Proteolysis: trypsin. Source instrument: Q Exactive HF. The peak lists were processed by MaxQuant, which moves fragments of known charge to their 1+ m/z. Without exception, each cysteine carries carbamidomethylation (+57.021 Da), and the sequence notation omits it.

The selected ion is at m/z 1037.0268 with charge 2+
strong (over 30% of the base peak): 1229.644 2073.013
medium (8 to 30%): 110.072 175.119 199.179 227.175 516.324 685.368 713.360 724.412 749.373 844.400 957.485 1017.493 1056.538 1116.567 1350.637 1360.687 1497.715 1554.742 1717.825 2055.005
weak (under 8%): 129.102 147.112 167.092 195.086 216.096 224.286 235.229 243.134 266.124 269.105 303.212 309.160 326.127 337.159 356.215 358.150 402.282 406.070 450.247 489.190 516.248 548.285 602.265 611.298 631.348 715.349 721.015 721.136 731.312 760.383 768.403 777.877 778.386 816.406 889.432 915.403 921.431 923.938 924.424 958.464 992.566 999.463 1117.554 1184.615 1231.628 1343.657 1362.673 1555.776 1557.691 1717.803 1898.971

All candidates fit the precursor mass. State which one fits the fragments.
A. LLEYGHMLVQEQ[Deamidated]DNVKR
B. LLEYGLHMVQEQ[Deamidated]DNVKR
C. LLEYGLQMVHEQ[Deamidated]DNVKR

Chosen: A (LLEYGHMLVQEQ[Deamidated]DNVKR). Series b and y, matched ions: 23 for A, 19 for B and 15 for C.

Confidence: very high
Assigned peaks: 110.07 is imm H, 167.09 is internal GH-CO, 175.12 is y1, 195.09 is internal GH, 199.18 is a2, 227.18 is b2, 243.13 is internal LE, 269.11 is internal HM, 303.21 is y2, 326.13 is internal GHM, 356.22 is b3, 358.15 is internal YGH, 402.28 is y3, 489.19 is internal YGHM, 516.32 is y4, 631.35 is y5, 685.37 is a6, 713.36 is b6, 749.37 is y12^2, 760.38 is y6, 777.88 is y13^2, 816.41 is a7, 844.40 is b7, 889.43 is y7, 923.94 is y15^2, 957.49 is b8, 1017.49 is y8, 1056.54 is b9, 1116.57 is y9, 1184.62 is b10, 1229.64 is y10, 1343.66 is y11-NH3, 1360.69 is y11, 1554.74 is y13, 1717.83 is y14